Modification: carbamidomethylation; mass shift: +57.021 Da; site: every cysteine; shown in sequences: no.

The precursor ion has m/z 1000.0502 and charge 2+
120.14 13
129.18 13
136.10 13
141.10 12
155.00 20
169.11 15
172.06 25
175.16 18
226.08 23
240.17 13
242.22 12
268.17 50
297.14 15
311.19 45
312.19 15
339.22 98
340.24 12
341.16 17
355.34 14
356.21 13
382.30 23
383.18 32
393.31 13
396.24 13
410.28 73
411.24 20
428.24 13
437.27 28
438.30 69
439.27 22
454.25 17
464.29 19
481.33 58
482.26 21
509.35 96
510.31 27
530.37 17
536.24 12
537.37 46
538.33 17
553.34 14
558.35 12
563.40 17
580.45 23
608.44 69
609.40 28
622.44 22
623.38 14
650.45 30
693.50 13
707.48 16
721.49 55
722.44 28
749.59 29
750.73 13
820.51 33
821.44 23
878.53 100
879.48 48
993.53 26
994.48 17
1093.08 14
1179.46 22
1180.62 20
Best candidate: APGLAVVLVGEDPASSVYVR
Match confidence: 99%
Chemical formula: C90H147N23O28; Theoretical neutral mass: 1998.0786 Da; Intensity explained: 60%; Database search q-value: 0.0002; Source protein: Bifunctional protein FolD (folD, A0A147I6B4); Residues: 34-53; Measured neutral mass: 1998.086 Da; Residues whose order the peaks leave open: A1-P2, G10-E11, P13-S15, Y18-V19
Interpreted peaks:
Y immonium: 136.10
a2: 141.10
b2: 169.11
y1: 175.16
b3: 226.08
a4: 311.19
b4: 339.22
a5: 382.30
b5: 410.28
b5 13C: 411.24
y3: 437.27
a6: 481.33
b6: 509.35
b6 13C: 510.31
y4: 536.24
a7: 580.45
b7: 608.44
b7 13C: 609.40
y5: 623.38
a8: 693.50
b8: 721.49
b8 13C: 722.44
b9: 820.51
y8: 878.53
y8 13C: 879.48
y9: 993.53
y9 13C: 994.48
y11: 1179.46
y11 13C: 1180.62

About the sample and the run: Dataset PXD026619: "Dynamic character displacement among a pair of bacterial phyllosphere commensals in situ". Species in the dataset: Rhizobium sp. Leaf68 and Sphingomonas sp. Leaf257. enzyme=trypsin. The instrument was Orbitrap Fusion, and the fragmentation method was HCD. The fragment scans are low resolution (about ±0.5 m/z).